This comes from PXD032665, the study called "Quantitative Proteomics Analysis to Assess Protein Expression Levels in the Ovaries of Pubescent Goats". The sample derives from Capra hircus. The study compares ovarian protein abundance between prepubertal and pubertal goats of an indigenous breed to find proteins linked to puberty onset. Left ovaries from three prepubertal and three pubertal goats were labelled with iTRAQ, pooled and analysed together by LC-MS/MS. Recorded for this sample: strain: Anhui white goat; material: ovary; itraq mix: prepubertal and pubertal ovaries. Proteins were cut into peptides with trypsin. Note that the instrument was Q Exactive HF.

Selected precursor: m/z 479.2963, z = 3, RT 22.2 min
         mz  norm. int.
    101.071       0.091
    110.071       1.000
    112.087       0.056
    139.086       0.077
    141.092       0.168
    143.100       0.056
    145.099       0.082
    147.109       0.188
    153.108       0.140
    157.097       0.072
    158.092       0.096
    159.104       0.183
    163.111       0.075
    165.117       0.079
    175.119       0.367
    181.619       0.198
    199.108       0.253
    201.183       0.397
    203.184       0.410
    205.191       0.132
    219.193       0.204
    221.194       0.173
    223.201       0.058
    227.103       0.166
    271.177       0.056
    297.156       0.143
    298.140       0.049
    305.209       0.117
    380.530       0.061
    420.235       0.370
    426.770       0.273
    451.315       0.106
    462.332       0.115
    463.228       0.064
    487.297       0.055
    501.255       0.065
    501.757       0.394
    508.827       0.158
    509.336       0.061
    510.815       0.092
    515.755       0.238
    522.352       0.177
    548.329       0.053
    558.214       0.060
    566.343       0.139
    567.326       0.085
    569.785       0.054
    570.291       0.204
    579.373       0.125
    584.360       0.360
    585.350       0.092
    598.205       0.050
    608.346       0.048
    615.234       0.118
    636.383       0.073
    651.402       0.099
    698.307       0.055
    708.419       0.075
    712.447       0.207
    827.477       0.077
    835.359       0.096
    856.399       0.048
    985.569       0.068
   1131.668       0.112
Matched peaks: 175.119 -> y1, 487.297 -> y4, 584.360 -> y5, 508.827 -> y6++, 420.235 -> b1, 426.770 -> b2++, 510.815 -> b4++, 158.092 -> y1-NH3, 271.177 -> y2-NH3, 567.326 -> y5-NH3, 1131.668 -> b5-NH3, 566.343 -> b5-NH3++, 297.156 -> int(PAQ), 101.071 -> imm Q, 112.087 -> imm R-NH3, 305.209 -> tag ion
Likeliest peptide: (+304.21)-DK(+304.21)PAQIR, almost certain
PTMs: an iTRAQ 8-plex tag on the N-terminus and an iTRAQ 8-plex tag on K2; Explained intensity: 27%; Bond coverage: 5 of 6; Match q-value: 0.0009; Measured neutral mass: 1434.867 Da; Residues the ladder does not order: Q5-I6